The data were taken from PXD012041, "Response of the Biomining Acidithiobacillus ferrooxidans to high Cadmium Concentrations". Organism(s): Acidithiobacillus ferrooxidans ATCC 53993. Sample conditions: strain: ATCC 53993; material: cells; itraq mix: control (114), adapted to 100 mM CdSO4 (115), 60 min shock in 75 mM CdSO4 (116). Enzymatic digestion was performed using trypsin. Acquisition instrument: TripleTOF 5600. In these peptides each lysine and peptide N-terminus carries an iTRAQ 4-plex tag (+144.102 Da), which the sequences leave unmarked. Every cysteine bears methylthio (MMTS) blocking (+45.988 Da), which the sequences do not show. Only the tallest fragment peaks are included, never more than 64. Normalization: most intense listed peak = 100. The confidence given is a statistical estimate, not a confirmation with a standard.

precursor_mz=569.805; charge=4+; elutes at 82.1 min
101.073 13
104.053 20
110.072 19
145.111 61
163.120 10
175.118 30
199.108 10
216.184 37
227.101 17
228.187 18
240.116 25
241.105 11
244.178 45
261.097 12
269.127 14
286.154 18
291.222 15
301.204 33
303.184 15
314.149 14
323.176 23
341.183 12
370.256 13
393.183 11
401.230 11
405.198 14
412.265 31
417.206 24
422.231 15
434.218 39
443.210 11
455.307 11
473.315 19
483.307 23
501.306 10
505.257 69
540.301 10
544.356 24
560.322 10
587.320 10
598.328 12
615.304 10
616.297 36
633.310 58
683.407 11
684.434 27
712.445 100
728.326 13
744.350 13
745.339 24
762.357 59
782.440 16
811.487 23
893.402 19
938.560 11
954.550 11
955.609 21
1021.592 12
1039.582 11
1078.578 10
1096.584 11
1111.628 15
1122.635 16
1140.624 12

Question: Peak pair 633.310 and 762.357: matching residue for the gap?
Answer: Gap 129.047: glutamate (E), residue mass 129.043.

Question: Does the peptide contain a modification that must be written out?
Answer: No reportable modification.

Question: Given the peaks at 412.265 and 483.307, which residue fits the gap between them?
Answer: Difference 71.042, in line with alanine (A) (residue mass 71.037).

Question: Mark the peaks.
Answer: 175.118 is y1, 434.218 is y3, 505.257 is y4, 633.310 is y5, 762.357 is y6, 893.402 is y7, 244.178 is b1, 412.265 is b3, 483.307 is b4, 955.609 is b7, 286.154 is y2-NH3, 616.297 is y5-NH3, 744.350 is y6-H2O, 745.339 is y6-NH3, 683.407 is b11-H2O²⁺, 216.184 is a1, 455.307 is a4, 199.108 is int(PE-CO), 227.101 is int(PE), 341.183 is int(PAAT), 370.256 is int(KP), 544.356 is int(ATVK), 712.445 is int(PAATVK), 104.053 is immonium M

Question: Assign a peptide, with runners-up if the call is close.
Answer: VPAATVKPETTMEQAMQR (very high, 99%)